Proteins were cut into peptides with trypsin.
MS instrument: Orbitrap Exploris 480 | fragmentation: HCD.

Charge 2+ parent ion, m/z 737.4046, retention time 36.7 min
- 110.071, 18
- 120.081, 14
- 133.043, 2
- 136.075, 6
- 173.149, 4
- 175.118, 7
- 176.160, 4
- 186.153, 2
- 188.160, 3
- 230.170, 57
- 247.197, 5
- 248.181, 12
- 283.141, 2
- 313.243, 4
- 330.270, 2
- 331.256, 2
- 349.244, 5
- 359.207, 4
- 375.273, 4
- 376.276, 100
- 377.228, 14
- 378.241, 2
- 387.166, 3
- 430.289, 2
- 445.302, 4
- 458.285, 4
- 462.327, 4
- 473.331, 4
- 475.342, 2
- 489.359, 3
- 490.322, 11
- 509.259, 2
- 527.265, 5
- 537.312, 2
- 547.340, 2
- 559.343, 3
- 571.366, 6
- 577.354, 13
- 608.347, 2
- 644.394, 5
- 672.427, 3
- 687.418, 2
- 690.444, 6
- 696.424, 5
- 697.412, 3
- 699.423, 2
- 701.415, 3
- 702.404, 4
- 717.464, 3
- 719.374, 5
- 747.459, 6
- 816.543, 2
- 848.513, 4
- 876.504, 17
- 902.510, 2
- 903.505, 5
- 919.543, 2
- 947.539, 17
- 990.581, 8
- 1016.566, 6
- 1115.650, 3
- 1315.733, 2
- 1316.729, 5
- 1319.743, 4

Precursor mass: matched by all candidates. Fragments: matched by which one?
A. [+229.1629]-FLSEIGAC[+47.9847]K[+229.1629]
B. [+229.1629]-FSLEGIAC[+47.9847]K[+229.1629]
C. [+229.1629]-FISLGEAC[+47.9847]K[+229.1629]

The answer is C. b and y ion matches: 6 for A, 5 for B and 8 for C.

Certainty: probable, 90%
Peak assignments: 120.081 Imm-F; 230.170 tag ion; 349.244 a1; 376.276 y1; 462.327 a2; 490.322 b2; 509.259 y2-H2O; 527.265 y2; 559.343 b3-H2O; 577.354 b3; 672.427 b4-H2O; 690.444 b4; 747.459 b5; 848.513 a6; 876.504 b6; 919.543 a7; 947.539 b7